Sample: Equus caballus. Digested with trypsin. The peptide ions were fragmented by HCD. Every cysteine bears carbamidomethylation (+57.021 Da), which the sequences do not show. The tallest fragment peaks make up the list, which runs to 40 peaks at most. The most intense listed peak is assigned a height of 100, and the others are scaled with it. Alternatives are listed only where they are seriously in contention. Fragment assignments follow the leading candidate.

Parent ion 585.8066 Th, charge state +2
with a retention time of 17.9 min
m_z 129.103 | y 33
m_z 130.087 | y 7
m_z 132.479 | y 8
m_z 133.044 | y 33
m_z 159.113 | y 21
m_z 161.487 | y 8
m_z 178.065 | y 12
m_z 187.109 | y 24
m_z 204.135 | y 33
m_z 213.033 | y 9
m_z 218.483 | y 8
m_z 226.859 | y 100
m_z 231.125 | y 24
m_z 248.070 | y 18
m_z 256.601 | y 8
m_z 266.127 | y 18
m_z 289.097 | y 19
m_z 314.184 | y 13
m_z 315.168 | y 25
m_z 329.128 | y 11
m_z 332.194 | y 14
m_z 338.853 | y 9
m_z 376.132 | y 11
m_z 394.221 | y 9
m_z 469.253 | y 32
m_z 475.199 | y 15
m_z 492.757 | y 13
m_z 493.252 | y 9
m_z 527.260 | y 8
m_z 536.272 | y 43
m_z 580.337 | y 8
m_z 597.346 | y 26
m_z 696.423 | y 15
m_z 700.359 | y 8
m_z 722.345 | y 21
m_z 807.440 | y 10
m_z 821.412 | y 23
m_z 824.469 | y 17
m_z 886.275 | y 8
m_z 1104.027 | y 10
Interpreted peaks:
y2	204.135
y3	332.194
y4	469.253
y5	597.346
y6	696.423
y7	824.469
y8 2+	492.757
y9 2+	536.272
b2	187.109
b4	475.199
y1-H2O	129.103
y1-NH3	130.087
y3-H2O	314.184
y3-NH3	315.168
b3-H2O	329.128
b7-H2O	821.412
a2	159.113
SC internal	248.070
HQ internal	266.127
CQ internal	289.097
SCQ internal	376.132
KHQ internal	394.221
imm C(cam)	133.044
Top hit: VSCQVKHQGK
Confidence: 0.99
Other candidates: none
Elemental formula: C48H83N17O15S
Monoisotopic mass: 1169.5975 Da
Precursor error: +1.0 ppm
Matched intensity: 64%
Bond coverage: 8 of 9
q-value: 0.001
Observed mass: 1169.599 Da
Residues whose order the peaks leave open: G9-K10